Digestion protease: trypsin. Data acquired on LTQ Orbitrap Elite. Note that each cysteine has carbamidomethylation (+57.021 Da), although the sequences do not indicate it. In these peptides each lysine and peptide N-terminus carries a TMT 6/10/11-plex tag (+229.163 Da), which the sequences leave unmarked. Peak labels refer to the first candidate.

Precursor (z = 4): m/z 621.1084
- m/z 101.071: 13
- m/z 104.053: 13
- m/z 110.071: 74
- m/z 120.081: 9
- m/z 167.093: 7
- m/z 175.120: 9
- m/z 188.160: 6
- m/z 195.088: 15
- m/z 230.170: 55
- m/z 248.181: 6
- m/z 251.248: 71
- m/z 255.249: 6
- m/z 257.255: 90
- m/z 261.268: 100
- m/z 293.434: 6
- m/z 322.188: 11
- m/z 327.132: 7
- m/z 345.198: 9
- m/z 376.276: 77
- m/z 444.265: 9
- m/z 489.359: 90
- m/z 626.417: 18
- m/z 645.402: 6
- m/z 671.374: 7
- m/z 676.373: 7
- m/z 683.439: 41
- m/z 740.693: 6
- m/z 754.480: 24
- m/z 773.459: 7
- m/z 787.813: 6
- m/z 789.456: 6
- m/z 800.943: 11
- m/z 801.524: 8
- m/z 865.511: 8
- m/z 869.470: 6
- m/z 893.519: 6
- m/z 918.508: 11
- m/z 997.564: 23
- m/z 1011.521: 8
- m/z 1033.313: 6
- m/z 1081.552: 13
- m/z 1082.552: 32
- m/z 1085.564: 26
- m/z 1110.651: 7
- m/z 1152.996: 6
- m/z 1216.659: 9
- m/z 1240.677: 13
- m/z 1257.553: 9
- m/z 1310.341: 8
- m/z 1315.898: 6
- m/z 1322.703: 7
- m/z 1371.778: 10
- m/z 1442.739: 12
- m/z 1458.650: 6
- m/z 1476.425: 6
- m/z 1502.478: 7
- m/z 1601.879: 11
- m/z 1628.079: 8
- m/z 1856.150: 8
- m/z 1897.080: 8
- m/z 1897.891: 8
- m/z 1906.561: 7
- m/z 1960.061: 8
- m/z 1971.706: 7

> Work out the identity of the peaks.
[(376.28, "y1"), (489.36, "y2"), (626.42, "y3"), (683.44, "y4"), (754.48, "y5"), (997.56, "y7"), (1110.65, "y8"), (345.20, "b1"), (444.27, "b2"), (801.52, "b3"), (1371.78, "b8"), (865.51, "y6-NH3"), (1240.68, "b7-H2O"), (327.13, "PDN internal"), (101.07, "imm. Q"), (104.05, "imm. M"), (110.07, "imm. H"), (230.17, "tag ion")]

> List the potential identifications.
DVKPDNMLIDQAGHLK - secure, 99%